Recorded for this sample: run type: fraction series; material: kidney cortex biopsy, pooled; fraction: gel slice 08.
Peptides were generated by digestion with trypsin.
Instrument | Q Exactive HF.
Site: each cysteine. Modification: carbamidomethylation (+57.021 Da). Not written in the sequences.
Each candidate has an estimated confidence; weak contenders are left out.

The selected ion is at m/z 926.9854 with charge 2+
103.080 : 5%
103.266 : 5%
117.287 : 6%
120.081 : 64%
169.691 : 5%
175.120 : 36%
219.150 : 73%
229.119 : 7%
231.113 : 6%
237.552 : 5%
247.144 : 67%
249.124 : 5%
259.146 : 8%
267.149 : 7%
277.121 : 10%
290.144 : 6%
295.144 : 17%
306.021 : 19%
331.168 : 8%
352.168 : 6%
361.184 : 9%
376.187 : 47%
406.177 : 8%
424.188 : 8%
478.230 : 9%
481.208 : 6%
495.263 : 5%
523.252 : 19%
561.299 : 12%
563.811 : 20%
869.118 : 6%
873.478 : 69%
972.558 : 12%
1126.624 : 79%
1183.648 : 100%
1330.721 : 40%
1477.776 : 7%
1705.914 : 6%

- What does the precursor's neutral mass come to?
  A neutral mass of 1851.956 Da follows from (m/z − 1.00728) × 2.

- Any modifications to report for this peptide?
  No.

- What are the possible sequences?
    FVEFFGPGVAQLSIADR (secure, 99%)

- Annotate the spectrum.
  y1 (175.120); y2 (290.144); y3 (361.184); y5 (561.299); y8 (873.478); y9 (972.558); y11 (1126.624); y11++ (563.811); y12 (1183.648); y13 (1330.721); y14 (1477.776); y16 (1705.914); b2 (247.144); b3 (376.187); b4 (523.252); a2 (219.150); a4 (495.263); int VE (229.119); int EF-CO (249.124); int FF-CO (267.149); int EF (277.121); int FF (295.144); int FFG (352.168); int EFF-H2O (406.177); int EFF (424.188); int EFFG (481.208); Imm-F (120.081)